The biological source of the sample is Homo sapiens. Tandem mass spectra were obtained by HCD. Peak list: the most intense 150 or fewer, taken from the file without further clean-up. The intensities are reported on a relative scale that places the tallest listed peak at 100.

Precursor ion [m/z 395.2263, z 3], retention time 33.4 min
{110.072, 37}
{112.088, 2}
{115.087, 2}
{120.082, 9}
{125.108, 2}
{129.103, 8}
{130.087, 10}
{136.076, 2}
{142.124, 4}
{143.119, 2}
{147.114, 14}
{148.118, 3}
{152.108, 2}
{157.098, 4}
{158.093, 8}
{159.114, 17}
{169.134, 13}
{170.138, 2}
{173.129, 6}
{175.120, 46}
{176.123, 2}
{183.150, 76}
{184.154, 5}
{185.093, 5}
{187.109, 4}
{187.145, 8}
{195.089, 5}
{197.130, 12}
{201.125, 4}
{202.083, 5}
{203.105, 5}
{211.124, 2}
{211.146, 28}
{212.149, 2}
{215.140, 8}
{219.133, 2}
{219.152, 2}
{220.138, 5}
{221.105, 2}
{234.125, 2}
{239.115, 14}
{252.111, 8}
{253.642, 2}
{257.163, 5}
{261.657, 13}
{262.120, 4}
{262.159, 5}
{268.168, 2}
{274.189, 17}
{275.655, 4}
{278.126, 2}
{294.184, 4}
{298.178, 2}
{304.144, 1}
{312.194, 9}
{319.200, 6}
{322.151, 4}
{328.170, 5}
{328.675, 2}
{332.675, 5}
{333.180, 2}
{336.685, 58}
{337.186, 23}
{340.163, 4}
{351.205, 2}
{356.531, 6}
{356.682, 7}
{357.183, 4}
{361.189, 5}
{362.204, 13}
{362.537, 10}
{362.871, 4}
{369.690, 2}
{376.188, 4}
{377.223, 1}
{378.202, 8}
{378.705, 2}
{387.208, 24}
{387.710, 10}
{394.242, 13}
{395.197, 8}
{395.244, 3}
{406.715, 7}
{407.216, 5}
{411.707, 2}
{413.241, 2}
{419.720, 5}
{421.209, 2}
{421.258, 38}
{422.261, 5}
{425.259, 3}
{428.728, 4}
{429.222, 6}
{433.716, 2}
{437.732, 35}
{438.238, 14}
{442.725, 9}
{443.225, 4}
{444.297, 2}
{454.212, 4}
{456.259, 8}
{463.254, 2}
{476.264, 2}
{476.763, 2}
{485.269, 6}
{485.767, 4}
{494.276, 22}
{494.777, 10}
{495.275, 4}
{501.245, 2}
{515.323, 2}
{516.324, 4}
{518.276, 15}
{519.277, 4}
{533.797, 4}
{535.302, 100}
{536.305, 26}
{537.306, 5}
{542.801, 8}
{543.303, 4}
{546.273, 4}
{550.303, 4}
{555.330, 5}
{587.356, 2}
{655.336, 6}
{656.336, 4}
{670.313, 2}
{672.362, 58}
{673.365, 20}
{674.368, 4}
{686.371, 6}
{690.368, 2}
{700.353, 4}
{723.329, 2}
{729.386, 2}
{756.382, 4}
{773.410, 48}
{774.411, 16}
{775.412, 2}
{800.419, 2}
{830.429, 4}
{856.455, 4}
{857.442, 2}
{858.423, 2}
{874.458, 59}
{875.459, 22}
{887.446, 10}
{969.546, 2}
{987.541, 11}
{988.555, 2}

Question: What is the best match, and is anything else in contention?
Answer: VPLTTHNFVR
Match confidence: high, 99%
Also possible: n/a

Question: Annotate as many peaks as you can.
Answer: 110.072 -> imm H, 112.088 -> imm R-NH3, 120.082 -> imm F, 158.093 -> y1-NH3, 169.134 -> a2, 170.138 -> a2+i, 175.120 -> y1, 176.123 -> y1+i, 183.150 -> internal-PL-CO, 184.154 -> internal-PL-CO+i, 185.093 -> internal-TT-H2O, 187.145 -> internal-LT-CO, 197.130 -> b2, 203.105 -> internal-TT, 211.146 -> internal-PL, 212.149 -> internal-PL+i, 215.140 -> internal-LT, 221.105 -> internal-TH-H2O, 234.125 -> internal-NF-CO, 239.115 -> internal-TH, 252.111 -> internal-HN, 257.163 -> y2-NH3, 262.120 -> internal-NF, 274.189 -> y2, 294.184 -> internal-PLT-H2O, 312.194 -> internal-PLT, 322.151 -> internal-TTH-H2O, 328.170 -> y5-NH3²⁺, 328.675 -> y5-NH3²⁺+i, 336.685 -> y5²⁺, 337.186 -> y5²⁺+i, 340.163 -> internal-TTH, 361.189 -> internal-NFV, 362.204 -> y9³⁺, 362.537 -> y9³⁺+i, 362.871 -> y9³⁺+2i, 378.202 -> y6-H2O²⁺, 378.705 -> y6-H2O²⁺+i, 387.208 -> y6²⁺, 387.710 -> y6²⁺+i, 413.241 -> internal-PLTT, 421.258 -> y3, 422.261 -> y3+i, 428.728 -> y7-H2O²⁺, 429.222 -> y7-NH3²⁺, 437.732 -> y7²⁺, 438.238 -> y7²⁺+i, 485.269 -> y8-H2O²⁺, 485.767 -> y8-H2O²⁺+i, 494.276 -> y8²⁺, 494.777 -> y8²⁺+i, 495.275 -> y8²⁺+2i, 518.276 -> y4-NH3, 519.277 -> y4-NH3+i, 533.797 -> y9-H2O²⁺, 535.302 -> y4, 536.305 -> y4+i, 537.306 -> y4+2i, 542.801 -> y9²⁺, 543.303 -> y9²⁺+i, 550.303 -> internal-PLTTH, 655.336 -> y5-NH3, 656.336 -> y5-NH3+i, 672.362 -> y5, 673.365 -> y5+i, 674.368 -> y5+2i, 756.382 -> y6-NH3, 773.410 -> y6, 774.411 -> y6+i, 775.412 -> y6+2i, 856.455 -> y7-H2O, 874.458 -> y7, 875.459 -> y7+i, 987.541 -> y8
Probable second peptide in the scan: LSVSNMVHTAK, 3+, precursor 396.21. Ions: 147.114 -> y1, 201.125 -> b2, 319.200 -> y3, 456.259 -> y4, 555.330 -> y5, 686.371 -> y6, 800.419 -> y7, 887.446 -> y8